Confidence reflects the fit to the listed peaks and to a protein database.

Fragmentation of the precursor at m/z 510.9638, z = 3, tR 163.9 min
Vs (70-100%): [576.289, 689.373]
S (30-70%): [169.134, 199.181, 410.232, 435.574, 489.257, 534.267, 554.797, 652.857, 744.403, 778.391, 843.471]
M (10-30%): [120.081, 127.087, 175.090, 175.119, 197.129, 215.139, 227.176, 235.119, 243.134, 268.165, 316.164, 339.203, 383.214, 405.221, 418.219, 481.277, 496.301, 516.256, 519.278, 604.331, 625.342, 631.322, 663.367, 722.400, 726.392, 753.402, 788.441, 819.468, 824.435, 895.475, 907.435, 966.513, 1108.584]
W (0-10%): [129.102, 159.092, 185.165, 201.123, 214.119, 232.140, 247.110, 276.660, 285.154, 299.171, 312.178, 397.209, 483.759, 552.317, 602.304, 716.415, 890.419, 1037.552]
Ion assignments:
| m/z | ion |
|---|---|
| 175.119 | y1 |
| 199.181 | a2 |
| 214.119 | internal AAA |
| 227.176 | b2 |
| 268.165 | internal PVA |
| 285.154 | internal AAAA |
| 312.178 | y2 |
| 339.203 | internal PVAA |
| 383.214 | y3 |
| 435.574 | y13+++ |
| 481.277 | internal PVAAAA |
| 483.759 | y9++ |
| 496.301 | y4 |
| 519.278 | y10++ |
| 554.797 | y11++ |
| 604.331 | y12++ |
| 625.342 | y5 |
| 652.857 | y13++ |
| 753.402 | y6 |
| 824.435 | y7 |
| 895.475 | y8 |
| 966.513 | y9 |
| 1037.552 | y10 |
| 1108.584 | y11 |
Call: LLPVAAAAAQELAHR
Certainty: 0.99
Mods: none; Molecular formula: C68H115N21O19; Calculated mass: 1529.8678 Da; Mass error: +1.1 ppm; Intensity explained: 34%; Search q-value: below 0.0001; Measured neutral mass: 1529.870 Da
Likely co-fragmented peptide: HPAVEPLVLSAWGR, charge 3, m/z 511.28; its peaks: y2 232.140, b2 235.119, y3 418.219, y4 489.257, b5 534.267, y5 576.289, b6 631.322, y6 689.373, b7 744.403, y7 788.441, b8 843.471

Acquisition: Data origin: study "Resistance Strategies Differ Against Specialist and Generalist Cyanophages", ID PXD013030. Sample conditions: organism: Synechococcus; treatment: cyanophage infection. The enzyme used for digestion was trypsin. Instrument = Q Exactive; fragmentation = HCD.